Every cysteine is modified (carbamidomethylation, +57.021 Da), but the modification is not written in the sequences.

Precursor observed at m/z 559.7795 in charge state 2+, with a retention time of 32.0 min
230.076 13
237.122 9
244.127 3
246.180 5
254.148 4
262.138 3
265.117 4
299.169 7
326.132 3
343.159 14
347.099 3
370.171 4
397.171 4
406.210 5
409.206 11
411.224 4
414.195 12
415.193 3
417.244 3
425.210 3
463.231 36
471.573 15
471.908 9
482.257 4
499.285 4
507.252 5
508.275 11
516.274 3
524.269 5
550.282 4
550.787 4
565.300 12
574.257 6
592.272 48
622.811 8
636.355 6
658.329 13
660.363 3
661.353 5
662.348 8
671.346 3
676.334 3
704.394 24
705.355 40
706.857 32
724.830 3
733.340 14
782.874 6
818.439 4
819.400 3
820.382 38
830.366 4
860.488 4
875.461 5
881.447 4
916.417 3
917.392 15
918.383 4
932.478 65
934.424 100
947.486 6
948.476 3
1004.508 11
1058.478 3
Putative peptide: ALNDLEGCVK
Confidence in the match: high, 99%
Other contenders: none
Modified residues: only the fixed ones
Molecular formula: C46H79N13O17S
Precursor mass error: +0.6 ppm
Backbone bonds with an ion: 7 of 9
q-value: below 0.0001
From protein: Uncharacterized protein (PTTT1_LOCUS17549, A0A8J9X3T6)
Species: Phaeodactylum tricornutum
Measured neutral mass: 1117.544 Da
Stretches of unproven order: A1-L2, V9-K10
Fragment ions:
* 246.18 = y2 +VK
* 406.21 = y3 +C
* 463.23 = y4 +G
* 592.27 = y5 +E
* 705.36 = y6 +L
* 820.38 = y7 +D
* 934.42 = y8 +N
* 299.17 = b3 +ALN
* 414.20 = b4 +D
* 574.26 = y5-H2O
* 916.42 = y8-H2O
* 917.39 = y8-NH3
* 397.17 = b4-NH3
* 230.08 = int ND
* 343.16 = int LND
* 347.10 = int EGC
Probably co-isolated: SVGGNPVVFDK (2+), giving b3 244.13, y2 262.14, y3 409.21, b5 415.19, y4 508.28, y6 704.39, y7 818.44, y8 875.46, y9 932.48

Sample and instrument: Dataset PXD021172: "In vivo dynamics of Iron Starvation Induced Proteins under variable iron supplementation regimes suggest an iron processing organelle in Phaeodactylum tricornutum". organism=Phaeodactylum tricornutum. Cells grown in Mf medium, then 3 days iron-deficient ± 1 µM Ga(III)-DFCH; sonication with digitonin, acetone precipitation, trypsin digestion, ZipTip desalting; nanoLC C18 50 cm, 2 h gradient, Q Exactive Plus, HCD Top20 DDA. Experimental condition: material: cells. Proteins were digested with trypsin. Mass spectrometer: Q Exactive Plus.